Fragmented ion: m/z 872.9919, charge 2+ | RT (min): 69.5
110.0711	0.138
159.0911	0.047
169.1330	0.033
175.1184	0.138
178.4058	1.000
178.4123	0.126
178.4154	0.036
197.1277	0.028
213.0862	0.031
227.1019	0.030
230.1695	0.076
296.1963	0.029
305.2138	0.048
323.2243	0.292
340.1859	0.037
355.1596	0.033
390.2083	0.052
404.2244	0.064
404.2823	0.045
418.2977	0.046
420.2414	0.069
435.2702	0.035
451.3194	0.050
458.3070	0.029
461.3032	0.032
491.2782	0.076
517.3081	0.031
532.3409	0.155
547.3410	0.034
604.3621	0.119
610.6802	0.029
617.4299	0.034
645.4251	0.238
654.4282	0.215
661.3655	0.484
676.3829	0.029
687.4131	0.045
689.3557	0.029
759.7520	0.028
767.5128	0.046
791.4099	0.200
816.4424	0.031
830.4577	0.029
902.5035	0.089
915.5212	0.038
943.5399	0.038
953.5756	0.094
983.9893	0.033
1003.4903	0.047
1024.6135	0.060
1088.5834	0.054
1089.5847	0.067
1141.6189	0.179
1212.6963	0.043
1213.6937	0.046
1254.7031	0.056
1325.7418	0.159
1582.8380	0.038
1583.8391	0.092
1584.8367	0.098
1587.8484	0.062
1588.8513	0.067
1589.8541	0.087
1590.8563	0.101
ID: (tmtpro)-DALPELLGLEAGSR
Chance of being right: 99%
Modified residues: a TMTpro tag on the N-terminus
Matched intensity: 17%
Backbone bonds with an ion: 8 of 13
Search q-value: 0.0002
From protein: Ribosome biogenesis protein SLX9 homolog (SLX9, Q9NSI2)
Protein's organism: Homo sapiens
Precursor neutral mass: 1743.969 Da
Residues the ladder does not order: P4-E5, G8-E10, A11-S13
Peak labels: y1 at 175.1184, cleaved tag at 305.2138, y4 at 390.2083, b1 at 420.2414, b2 at 491.2782, b3 at 604.3621, y7 at 689.3557, b5 at 830.4577, y9 at 915.5212, b6 at 943.5399, y11 at 1141.6189, y12 at 1254.7031, y13 at 1325.7418

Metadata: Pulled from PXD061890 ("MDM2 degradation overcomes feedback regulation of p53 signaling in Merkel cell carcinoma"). The sample derives from Homo sapiens. Peptides were generated by digestion with trypsin. For these measurements the instrument was Orbitrap Fusion Lumos and fragmentation was done by HCD.